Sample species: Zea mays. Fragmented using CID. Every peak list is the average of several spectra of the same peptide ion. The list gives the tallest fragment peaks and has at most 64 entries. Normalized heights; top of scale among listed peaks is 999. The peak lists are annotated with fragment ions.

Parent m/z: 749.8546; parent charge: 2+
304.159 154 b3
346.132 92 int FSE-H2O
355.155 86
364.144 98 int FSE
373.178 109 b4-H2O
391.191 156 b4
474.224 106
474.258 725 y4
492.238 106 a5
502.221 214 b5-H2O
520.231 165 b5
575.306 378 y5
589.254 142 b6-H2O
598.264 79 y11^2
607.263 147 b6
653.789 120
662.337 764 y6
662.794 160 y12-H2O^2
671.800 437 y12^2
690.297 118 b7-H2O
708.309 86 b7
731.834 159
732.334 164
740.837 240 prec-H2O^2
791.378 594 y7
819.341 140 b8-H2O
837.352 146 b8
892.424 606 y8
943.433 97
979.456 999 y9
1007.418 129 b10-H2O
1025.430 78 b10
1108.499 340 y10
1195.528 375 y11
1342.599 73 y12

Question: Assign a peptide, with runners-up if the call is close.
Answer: GVFSESTESTPTTR, probability 0.99